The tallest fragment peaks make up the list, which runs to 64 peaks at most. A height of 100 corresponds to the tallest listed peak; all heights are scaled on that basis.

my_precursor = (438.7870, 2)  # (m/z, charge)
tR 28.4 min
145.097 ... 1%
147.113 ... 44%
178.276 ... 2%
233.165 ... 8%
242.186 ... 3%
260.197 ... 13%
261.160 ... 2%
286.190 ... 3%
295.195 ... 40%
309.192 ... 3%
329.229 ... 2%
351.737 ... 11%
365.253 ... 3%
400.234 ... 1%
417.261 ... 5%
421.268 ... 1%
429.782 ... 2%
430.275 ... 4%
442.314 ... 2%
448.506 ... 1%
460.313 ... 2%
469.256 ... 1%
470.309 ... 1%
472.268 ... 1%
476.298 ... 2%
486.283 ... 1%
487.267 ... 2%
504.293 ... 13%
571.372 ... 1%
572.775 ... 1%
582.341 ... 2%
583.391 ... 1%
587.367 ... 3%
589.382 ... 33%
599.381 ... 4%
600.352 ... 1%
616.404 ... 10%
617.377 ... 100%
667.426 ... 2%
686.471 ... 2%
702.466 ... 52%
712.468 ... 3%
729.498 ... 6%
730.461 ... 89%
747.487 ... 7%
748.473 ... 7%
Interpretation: FLRSIIK
Probability: 95%
Runners-up: none
Mods: none
Matched intensity: 79%
Bonds covered: 6 of 6
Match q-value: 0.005
Neutral mass: 875.559 Da
Stretches of unproven order: none
Peak assignments:
145.097 ... 1% = ?
147.113 ... 44% = y1
178.276 ... 2% = ?
233.165 ... 8% = a2
242.186 ... 3% = y2-H2O
260.197 ... 13% = y2
261.160 ... 2% = b2
286.190 ... 3% = ?
295.195 ... 40% = ?
309.192 ... 3% = b5^2
329.229 ... 2% = ?
351.737 ... 11% = ?
365.253 ... 3% = y6^2
400.234 ... 1% = b3-NH3
417.261 ... 5% = b3
421.268 ... 1% = ?
429.782 ... 2% = p-H2O^2
430.275 ... 4% = p-NH3^2
442.314 ... 2% = ?
448.506 ... 1% = ?
460.313 ... 2% = y4
469.256 ... 1% = ?
470.309 ... 1% = LRSI internal
472.268 ... 1% = ?
476.298 ... 2% = a4
486.283 ... 1% = b4-H2O
487.267 ... 2% = b4-NH3
504.293 ... 13% = b4
571.372 ... 1% = ?
572.775 ... 1% = ?
582.341 ... 2% = ?
583.391 ... 1% = ?
587.367 ... 3% = ?
589.382 ... 33% = a5
599.381 ... 4% = ?
600.352 ... 1% = b5-NH3
616.404 ... 10% = ?
617.377 ... 100% = b5
667.426 ... 2% = ?
686.471 ... 2% = ?
702.466 ... 52% = a6
712.468 ... 3% = y6-NH3
729.498 ... 6% = y6
730.461 ... 89% = b6
747.487 ... 7% = ?
748.473 ... 7% = ?

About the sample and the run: Organisms in this study: Homo sapiens and Mus musculus. Sample details: genotype: JMJD5 catalytically dead mutant. Protease used: trypsin. For these measurements the instrument was Orbitrap Fusion Lumos and fragmentation was done by HCD.